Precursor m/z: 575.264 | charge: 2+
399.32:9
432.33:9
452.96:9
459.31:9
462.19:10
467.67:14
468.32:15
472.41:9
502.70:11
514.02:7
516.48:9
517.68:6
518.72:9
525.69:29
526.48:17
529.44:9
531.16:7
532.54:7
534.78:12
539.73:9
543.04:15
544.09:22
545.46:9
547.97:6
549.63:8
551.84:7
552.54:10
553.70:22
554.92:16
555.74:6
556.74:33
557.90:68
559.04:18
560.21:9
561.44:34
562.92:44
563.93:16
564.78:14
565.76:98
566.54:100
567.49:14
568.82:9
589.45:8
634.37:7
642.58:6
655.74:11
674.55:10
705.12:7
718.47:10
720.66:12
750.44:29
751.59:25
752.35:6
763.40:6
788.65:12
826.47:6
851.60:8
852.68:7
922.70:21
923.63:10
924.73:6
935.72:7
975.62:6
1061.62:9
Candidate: VDM(+15.99)NIEDAAR [99%]
Theoretical neutral mass: 1148.5132 Da | Bonds covered: 5 of 9 | From protein: CBS domain-containing protein (SELMODRAFT_134636, D8QZL4) | Location: 110-119 | Precursor neutral mass: 1148.513 Da | Order not shown by the fragments: M3-I5, D7-A9
Ions assigned: 432.33 [y4], 561.44 [y5], 468.32 [y8^2], 525.69 [y9^2], 589.45 [b5], 718.47 [b6], 975.62 [b9], 566.54 [parent-18^2]

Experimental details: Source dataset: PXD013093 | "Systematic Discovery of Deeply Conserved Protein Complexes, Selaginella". Sampled organism(s): Selaginella moellendorffii. Sample conditions: run type: fraction series; material: green tissue; extract: native protein extract, size exclusion chromatography; fraction: SEC fraction 03. Enzyme used for proteolysis: trypsin. Instrument: Orbitrap Fusion Lumos. Fragments were measured at unit resolution, so match them within 0.5 m/z.